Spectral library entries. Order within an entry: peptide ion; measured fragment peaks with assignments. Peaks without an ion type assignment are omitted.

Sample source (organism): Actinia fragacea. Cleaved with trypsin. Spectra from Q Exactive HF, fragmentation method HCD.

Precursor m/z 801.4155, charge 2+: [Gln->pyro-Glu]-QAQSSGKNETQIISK
	[101.072 12.7] immonium Q
	[129.103 16.3] y_1-H2O
	[130.087 4.5] y_1-NH3
	[147.113 14.4] y_1
	[216.135 5.8] y_2-H2O
	[234.145 42.1] y_2
	[311.135 19.4] b_3
	[347.229 20.2] y_3
	[380.157 3.8] b_4-H2O
	[398.168 6.6] b_4
	[460.313 6.7] y_4
	[467.189 3.9] b_5-H2O
	[498.723 4.7] b_10-H2O²⁺
	[562.752 4.9] b_11-H2O²⁺
	[602.832 4.0] y_11²⁺
	[646.348 4.2] y_12²⁺
	[689.419 4.4] y_6
	[792.890 100.0] parent-NH3²⁺
	[932.504 10.4] y_8
	[996.437 3.2] b_10-H2O
	[1014.454 5.1] b_10
	[1117.619 7.2] y_10
	[1125.486 3.8] b_11-NH3
	[1142.505 13.5] b_11
	[1204.648 4.4] y_11
	[1238.569 4.0] b_12-NH3
	[1255.589 9.5] b_12
	[1291.683 3.6] y_12
	[1368.676 5.8] b_13
Confidence: 0.99

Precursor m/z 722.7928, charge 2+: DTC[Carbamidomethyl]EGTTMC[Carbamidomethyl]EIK
	[129.103 26.6] y_1-H2O
	[130.087 16.7] y_1-NH3
	[133.043 86.7] immonium C(cam)
	[147.113 38.2] y_1
	[189.087 35.5] a_2
	[199.072 27.6] b_2-H2O
	[217.082 26.0] b_2
	[260.197 21.2] y_2
	[359.102 38.7] b_3-H2O
	[377.113 11.8] b_3
	[391.163 11.8] int GTTM
	[549.271 32.3] y_4
	[680.308 21.1] y_5
	[781.358 37.9] y_6
	[882.406 24.1] y_7
	[921.417 13.7] y_8-H2O
	[939.427 100.0] y_8
	[1050.460 19.8] y_9-H2O
	[1068.470 49.9] y_9
	[1228.499 17.8] y_10
Confidence: 0.99